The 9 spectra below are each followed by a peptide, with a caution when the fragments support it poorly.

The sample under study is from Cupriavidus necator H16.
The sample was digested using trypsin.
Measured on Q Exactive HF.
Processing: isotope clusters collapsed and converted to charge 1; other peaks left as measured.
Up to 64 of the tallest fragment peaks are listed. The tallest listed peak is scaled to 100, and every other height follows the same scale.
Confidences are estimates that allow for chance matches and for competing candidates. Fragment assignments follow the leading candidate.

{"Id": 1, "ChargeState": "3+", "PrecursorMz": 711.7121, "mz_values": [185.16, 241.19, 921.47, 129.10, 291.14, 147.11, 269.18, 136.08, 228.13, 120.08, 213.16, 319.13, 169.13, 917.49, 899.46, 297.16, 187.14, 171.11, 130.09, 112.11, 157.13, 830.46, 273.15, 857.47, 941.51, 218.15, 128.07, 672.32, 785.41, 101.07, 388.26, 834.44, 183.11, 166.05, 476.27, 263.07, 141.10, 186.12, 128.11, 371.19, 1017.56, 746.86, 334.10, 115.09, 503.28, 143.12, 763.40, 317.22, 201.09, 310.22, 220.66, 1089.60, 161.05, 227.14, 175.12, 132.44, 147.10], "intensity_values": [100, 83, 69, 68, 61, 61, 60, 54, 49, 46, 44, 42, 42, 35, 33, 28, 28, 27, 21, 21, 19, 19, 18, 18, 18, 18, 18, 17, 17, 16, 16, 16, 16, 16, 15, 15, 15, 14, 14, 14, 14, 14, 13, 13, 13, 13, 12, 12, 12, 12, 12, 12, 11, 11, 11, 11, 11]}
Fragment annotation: {"y1 +K": 147.11, "y2 +A": 218.15, "y3 +V": 317.22, "y4 +A": 388.26, "y5 +D": 503.28, "y7 +IM[Oxidation]": 763.40, "y8 +A": 834.44, "y9 +S": 921.47, "b2 +[Carbamidomethyl]-SK": 273.15, "b7": 785.41, "b8 +N": 899.46, "y1-H2O": 129.10, "y1-NH3": 130.09, "y9-CH4SO": 857.47, "int M[Oxidation]DA": 334.10, "Imm-Q": 101.07}
Top candidate: [Carbamidomethyl]-SKAEQALNVTLSAIM[Oxidation]DAVAK
Confidence in the match: 50%
Other candidates: SK[Carbamidomethyl]AEQALNVTLSAIM[Oxidation]DAVAK [20%]; another sequence or form [30%]
These differ only in where the modification sits.

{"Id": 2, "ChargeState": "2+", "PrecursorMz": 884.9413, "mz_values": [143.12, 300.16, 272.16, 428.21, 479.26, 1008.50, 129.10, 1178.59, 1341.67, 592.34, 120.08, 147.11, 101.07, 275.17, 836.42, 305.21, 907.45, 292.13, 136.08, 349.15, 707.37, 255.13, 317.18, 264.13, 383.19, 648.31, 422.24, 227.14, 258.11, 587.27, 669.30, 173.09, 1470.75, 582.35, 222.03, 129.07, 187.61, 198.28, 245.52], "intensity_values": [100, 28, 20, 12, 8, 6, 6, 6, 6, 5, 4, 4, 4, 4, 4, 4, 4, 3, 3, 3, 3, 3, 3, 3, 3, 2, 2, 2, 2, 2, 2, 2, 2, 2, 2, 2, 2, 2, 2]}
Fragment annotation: {"y1 +K": 147.11, "y3 +GA": 275.17, "y4 +F": 422.24, "y5 +G": 479.26, "y6 +L": 592.34, "y7 +D": 707.37, "y8 +E": 836.42, "y9 +A": 907.45, "y10 +T": 1008.50, "y12 +GL": 1178.59, "y13 +Y": 1341.67, "b2 +[Carbamidomethyl]-IE": 300.16, "b3 +Q": 428.21, "y1-H2O": 129.10, "a1": 143.12, "a2": 272.16, "int GA": 129.07, "int TA": 173.09, "int EQ": 258.11, "int QYG": 349.15, "Imm-Q": 101.07, "Imm-F": 120.08, "Imm-Y": 136.08}
Top candidate: [Carbamidomethyl]-IEQYGLTAEDLGFGAK
Confidence in the match: 65%
Other candidates: IE[Carbamidomethyl]QYGLTAEDLGFGAK [10%]; another sequence or form [25%]
These differ only in where the modification sits.

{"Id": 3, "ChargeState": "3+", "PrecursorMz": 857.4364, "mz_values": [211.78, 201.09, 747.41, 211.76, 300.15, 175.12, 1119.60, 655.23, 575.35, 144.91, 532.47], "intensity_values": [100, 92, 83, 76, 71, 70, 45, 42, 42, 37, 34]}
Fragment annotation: {"y1 +R": 175.12, "y5": 575.35, "y7 +GD": 747.41, "b2 +EA": 201.09, "b3 +V": 300.15}
Top candidate: EAVVAEVLTPN[Deamidated]GAAESANVGDTVTVR
Confidence in the match: 55%
Other candidates: EAVVAEVLTPNGAAESAN[Deamidated]VGDTVTVR [5%]; another sequence or form [40%]

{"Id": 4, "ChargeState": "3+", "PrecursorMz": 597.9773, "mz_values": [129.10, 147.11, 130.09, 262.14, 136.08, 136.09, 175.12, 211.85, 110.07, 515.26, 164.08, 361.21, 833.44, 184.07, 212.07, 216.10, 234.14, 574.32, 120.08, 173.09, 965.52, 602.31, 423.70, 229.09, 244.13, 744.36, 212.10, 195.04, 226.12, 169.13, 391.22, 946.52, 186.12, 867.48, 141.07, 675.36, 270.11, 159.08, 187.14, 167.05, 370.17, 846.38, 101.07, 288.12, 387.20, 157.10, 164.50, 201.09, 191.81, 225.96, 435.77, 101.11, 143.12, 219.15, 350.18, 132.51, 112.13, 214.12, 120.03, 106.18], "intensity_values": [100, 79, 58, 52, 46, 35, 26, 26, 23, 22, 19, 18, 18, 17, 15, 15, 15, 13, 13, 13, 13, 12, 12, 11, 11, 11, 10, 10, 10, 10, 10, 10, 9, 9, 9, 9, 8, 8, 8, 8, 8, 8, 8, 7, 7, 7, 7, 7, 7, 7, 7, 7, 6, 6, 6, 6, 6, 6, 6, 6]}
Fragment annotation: {"y1 +K": 147.11, "y2 +D": 262.14, "y3 +V": 361.21, "y6 +GGV": 574.32, "y7 +T": 675.36, "y9 +GT": 833.44, "y10 +L": 946.52, "b1 +[Delta:H(2)C(2)]-H": 164.08, "b3 +AR": 391.22, "b5 +PN": 602.31, "b6++ +P": 350.18, "b7++ +M[Oxidation]": 423.70, "y1-H2O": 129.10, "y1-NH3": 130.09, "y2-H2O": 244.13, "a1": 136.09, "int GT-H2O": 141.07, "int GV": 157.10, "int GT": 159.08, "int PN": 212.10, "int GGV": 214.12, "int TGG": 216.10, "Imm-K": 101.11, "Imm-H": 110.07}
Top candidate: [Delta:H(2)C(2)]-HARPNPM[Oxidation]LGTTGGVVDK
Confidence in the match: 85%
Other candidates: another sequence or form [15%]
Mass error: +0.2 ppm
Organism: Cupriavidus necator
Residues whose order the peaks leave open: A2-R3, P4-N5, G9-T10, G12-V14

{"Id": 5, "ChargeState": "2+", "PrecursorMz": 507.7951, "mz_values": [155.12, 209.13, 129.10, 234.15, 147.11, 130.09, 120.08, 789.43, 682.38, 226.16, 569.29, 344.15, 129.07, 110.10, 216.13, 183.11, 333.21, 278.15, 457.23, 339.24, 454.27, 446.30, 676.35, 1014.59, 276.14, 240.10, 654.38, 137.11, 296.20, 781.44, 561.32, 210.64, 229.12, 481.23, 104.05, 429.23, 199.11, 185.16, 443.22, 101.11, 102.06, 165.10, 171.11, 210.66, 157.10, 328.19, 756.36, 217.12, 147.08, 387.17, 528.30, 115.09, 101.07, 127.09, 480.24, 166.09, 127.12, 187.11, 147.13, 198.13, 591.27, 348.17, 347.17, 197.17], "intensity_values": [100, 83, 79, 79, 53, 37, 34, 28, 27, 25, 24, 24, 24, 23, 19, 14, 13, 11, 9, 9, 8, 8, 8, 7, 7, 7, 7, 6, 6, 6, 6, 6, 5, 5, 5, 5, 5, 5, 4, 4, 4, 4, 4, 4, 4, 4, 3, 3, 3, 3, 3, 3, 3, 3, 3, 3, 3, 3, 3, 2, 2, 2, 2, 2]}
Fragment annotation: {"y1 +K": 147.11, "y2 +S": 234.15, "y3 +V": 333.21, "y4 +L": 446.30, "y5 +D": 561.32, "y6 +D": 676.35, "y7 +L": 789.43, "b2 +[Delta:H(2)C(2)]-AK": 226.16, "b3 +L": 339.24, "b4 +D": 454.27, "b5 +D": 569.29, "b6 +L": 682.38, "b7 +V": 781.44, "y1-H2O": 129.10, "y1-NH3": 130.09, "y2-H2O": 216.13, "y2-NH3": 217.12, "b2-NH3": 209.13, "a6": 654.38, "precursor": 1014.59, "int VS": 187.11, "int LD": 229.12, "int DLV": 328.19, "int LDD": 344.15, "int DDLV": 443.22, "int LDDL": 457.23, "Imm-K": 101.11}
Top candidate: [Delta:H(2)C(2)]-AKLDDLVSK
Confidence in the match: 90%
Mass error: -0.1 ppm
Organism: Cupriavidus necator
Residues whose order the peaks leave open: A1-K2

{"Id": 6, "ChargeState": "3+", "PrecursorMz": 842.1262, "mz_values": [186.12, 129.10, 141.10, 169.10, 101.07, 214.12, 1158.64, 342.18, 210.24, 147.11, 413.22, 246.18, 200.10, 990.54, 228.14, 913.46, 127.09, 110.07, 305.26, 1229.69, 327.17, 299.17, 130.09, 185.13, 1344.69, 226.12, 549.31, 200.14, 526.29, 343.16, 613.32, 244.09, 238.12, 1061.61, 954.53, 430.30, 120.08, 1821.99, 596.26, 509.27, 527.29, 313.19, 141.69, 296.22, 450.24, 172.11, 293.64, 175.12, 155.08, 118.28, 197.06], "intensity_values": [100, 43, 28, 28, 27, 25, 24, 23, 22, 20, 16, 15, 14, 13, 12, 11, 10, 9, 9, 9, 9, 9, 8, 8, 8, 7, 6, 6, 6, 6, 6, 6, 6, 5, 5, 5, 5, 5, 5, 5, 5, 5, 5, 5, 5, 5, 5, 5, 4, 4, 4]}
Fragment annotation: {"y1 +K": 147.11, "y2 +V": 246.18, "y4 +AI": 430.30, "y10": 990.54, "y12 +PA": 1158.64, "y13 +A": 1229.69, "y14 +N[Deamidated]": 1344.69, "b2 +NV": 214.12, "b3 +Q": 342.18, "b4 +A": 413.22, "b5 +L": 526.29, "y1-H2O": 129.10, "y1-NH3": 130.09, "b5-NH3": 509.27, "a2": 186.12, "int AP-CO": 141.10, "int AP": 169.10, "int QA-CO": 172.11, "int AL": 185.13, "int QA": 200.10, "int AK": 200.14, "int PAG": 226.12, "int VQ": 228.14, "int EN": 244.09, "int VQA": 299.17, "int QAL": 313.19, "int VEN": 343.16, "Imm-Q": 101.07}
Top candidate: NVQALVENLAKN[Deamidated]APAGSESTVAIVK
Confidence in the match: 75%
Other candidates: NVQALVEN[Deamidated]LAKNAPAGSESTVAIVK [15%]
Organism: Cupriavidus necator

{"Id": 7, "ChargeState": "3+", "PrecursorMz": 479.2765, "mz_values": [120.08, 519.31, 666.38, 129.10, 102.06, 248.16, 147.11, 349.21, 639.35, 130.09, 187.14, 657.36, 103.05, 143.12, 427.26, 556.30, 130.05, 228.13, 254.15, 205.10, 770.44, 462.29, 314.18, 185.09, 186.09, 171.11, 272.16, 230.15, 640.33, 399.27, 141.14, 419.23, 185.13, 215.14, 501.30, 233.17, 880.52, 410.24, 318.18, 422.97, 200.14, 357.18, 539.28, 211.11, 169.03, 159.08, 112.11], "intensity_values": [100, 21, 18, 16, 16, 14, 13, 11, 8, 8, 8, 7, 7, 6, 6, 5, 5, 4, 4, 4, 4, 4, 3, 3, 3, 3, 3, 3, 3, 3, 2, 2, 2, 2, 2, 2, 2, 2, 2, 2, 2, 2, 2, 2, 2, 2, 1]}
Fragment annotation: {"y1 +K": 147.11, "y2 +T": 248.16, "y3 +T": 349.21, "y4 +L": 462.29, "y5 +G": 519.31, "y6 +F": 666.38, "y8 +TL": 880.52, "b2 +KA": 200.14, "b3 +N": 314.18, "b4 +L": 427.26, "b5 +E": 556.30, "b6 +T": 657.36, "b7 +L": 770.44, "y1-H2O": 129.10, "y1-NH3": 130.09, "y2-H2O": 230.15, "y5-H2O": 501.30, "b4-NH3": 410.24, "b5-NH3": 539.28, "b6-H2O": 639.35, "b6-NH3": 640.33, "a4": 399.27, "int GL-CO": 143.12, "int GL": 171.11, "int AN": 186.09, "int TL-CO": 187.14, "int FG": 205.10, "int TL": 215.14, "int NL": 228.13, "int GLT-H2O": 254.15, "int GLT": 272.16, "int NLE": 357.18, "Imm-E": 102.06, "Imm-F": 120.08}
Top candidate: KANLETLFGLTTK
Confidence in the match: 99%
Mass error: -0.4 ppm
Organism: Cupriavidus necator
Specificity: one end was not made by the enzyme
Residues whose order the peaks leave open: K1-A2

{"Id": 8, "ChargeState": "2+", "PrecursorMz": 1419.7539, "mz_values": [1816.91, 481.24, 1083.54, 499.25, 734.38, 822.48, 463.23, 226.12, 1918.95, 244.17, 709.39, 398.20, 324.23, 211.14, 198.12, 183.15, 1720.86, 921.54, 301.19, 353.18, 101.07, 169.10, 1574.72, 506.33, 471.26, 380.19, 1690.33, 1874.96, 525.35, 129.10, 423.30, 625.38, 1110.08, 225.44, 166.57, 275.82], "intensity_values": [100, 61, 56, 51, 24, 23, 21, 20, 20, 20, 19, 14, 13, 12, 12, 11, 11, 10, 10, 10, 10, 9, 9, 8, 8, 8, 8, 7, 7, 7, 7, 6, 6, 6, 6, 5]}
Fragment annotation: {"y2 +PK": 244.17, "y11": 1083.54, "y19": 1816.91, "b2 +[Carbamidomethyl]-AP": 226.12, "b4 +AT": 398.20, "b5 +T": 499.25, "b7 +PL": 709.39, "b8 +L": 822.48, "b9 +V": 921.54, "y1-H2O": 129.10, "b4-H2O": 380.19, "b5-H2O": 481.24, "a1": 101.07, "a2": 198.12, "a5": 471.26, "int PA": 169.10, "int PL-CO": 183.15, "int PL": 211.14, "int PLL": 324.23, "int TPPG": 353.18, "int PLLV": 423.30}
Top candidate: [Carbamidomethyl]-APATTPLLVTPPGGPTQVPEGAQQSAAPK
Confidence in the match: 40%
Other candidates: another sequence or form [60%]

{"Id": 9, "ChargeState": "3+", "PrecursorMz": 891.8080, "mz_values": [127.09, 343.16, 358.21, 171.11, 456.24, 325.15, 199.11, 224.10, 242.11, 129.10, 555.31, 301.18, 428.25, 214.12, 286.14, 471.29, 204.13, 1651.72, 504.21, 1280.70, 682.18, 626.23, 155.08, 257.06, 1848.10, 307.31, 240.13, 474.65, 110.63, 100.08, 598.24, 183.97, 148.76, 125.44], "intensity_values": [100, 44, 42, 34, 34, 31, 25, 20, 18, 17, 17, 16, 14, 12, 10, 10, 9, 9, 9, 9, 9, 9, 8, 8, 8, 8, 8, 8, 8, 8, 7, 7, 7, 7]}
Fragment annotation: {"y2 +GK": 204.13, "y3 +P": 301.18, "y4 +G": 358.21, "y5 +I": 471.29, "y13": 1280.70, "b2 +[Delta:H(2)C(2)]-TA": 199.11, "b3 +S": 286.14, "b4 +G": 343.16, "b5 +I": 456.24, "b6 +V": 555.31, "y1-H2O": 129.10, "b4-H2O": 325.15, "a1": 100.08, "a2": 171.11, "a5": 428.25, "int GP-CO": 127.09, "int GP": 155.08, "int PDNAAE": 598.24}
Top candidate: [Delta:H(2)C(2)]-TASGIVIPDNAAEKPDQGEVLAIGPGK
Confidence in the match: 40%
Other candidates: another sequence or form [60%]